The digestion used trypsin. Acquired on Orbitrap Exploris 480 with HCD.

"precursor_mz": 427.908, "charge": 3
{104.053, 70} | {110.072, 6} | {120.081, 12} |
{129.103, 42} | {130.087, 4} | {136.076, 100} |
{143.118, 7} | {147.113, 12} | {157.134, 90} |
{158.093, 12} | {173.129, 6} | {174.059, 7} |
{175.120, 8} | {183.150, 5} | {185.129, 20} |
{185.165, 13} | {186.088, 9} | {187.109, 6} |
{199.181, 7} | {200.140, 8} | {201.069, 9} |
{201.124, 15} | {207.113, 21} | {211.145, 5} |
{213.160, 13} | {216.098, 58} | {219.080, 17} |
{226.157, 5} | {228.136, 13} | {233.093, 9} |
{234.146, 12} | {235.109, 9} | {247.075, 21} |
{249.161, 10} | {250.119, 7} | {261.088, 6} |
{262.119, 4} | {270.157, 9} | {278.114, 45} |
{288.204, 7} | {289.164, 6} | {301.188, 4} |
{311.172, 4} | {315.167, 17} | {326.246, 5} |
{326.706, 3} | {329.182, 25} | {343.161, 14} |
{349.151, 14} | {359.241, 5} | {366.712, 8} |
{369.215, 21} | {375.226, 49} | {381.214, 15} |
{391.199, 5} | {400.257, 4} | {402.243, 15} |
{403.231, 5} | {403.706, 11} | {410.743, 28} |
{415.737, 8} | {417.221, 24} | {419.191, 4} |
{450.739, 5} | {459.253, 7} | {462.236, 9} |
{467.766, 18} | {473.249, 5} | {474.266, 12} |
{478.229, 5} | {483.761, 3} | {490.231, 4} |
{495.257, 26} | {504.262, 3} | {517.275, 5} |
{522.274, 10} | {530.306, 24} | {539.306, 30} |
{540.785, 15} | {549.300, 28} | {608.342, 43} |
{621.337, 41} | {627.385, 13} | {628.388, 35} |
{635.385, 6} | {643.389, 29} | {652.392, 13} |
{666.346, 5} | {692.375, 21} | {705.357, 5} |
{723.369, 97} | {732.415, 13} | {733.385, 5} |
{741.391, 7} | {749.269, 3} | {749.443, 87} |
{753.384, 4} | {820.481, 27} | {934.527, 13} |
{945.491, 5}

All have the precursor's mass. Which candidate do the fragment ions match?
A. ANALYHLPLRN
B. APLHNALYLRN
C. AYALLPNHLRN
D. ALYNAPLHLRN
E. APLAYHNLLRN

D, peptide ALYNAPLHLRN. In terms of matched b and y ions, the counts are 5 for A, 4 for B, 5 for C, 14 for D and 2 for E.

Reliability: 0.99
Peak labels: 136.076 = immonium Y | 157.134 = a(2) | 749.443 = y(6) | 375.226 = y(6)(2+) | 539.306 = y(4) | 410.743 = y(7)(2+) | 549.300 = y(9)(2+) | 820.481 = y(7) | 185.129 = b(2) | 467.766 = y(8)(2+) | 402.243 = y(3) | 540.785 = y(9)-NH3(2+) | 349.151 = internal-YNA | 934.527 = y(8) | 652.392 = y(5) | 732.415 = y(6)-NH3 | 522.274 = y(4)-NH3 | 270.157 = y(4)(2+) | 462.236 = b(4) | 366.712 = y(6)-NH3(2+) | 459.253 = y(8)-NH3(2+) | 110.072 = immonium H | 289.164 = y(2) | 391.199 = internal-LYN